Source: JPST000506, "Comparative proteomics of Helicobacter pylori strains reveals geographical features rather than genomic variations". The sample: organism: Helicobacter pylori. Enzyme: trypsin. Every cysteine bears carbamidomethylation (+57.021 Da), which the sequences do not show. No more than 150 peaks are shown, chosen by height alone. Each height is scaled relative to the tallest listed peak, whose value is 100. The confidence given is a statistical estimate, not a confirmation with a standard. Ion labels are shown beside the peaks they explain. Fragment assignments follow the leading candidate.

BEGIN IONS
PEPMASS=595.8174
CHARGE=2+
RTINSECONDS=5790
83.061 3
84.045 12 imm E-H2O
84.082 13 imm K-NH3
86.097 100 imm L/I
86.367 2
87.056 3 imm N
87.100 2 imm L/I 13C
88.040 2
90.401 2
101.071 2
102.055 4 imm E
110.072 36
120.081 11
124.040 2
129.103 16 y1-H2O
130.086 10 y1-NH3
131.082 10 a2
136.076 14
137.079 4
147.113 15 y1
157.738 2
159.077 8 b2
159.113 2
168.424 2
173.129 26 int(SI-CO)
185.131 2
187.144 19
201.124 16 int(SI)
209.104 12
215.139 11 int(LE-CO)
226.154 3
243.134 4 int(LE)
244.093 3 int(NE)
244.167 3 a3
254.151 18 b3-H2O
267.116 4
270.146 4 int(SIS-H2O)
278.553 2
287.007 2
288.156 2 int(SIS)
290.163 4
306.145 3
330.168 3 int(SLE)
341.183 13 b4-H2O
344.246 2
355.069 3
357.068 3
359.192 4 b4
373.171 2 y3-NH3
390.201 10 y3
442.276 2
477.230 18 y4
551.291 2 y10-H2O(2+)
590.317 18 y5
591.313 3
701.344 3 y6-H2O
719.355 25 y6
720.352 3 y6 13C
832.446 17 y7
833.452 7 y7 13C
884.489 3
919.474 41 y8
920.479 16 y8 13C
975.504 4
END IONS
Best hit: ASISLELSNEK
Est. probability: 0.99
Could also be: n/a
Mods: none
Elemental formula: C50H87N13O20
Mass error: +1.0 ppm
Explained intensity: 75%
Backbone bonds with an ion: 8 of 10
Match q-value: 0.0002
Neutral mass: 1189.620 Da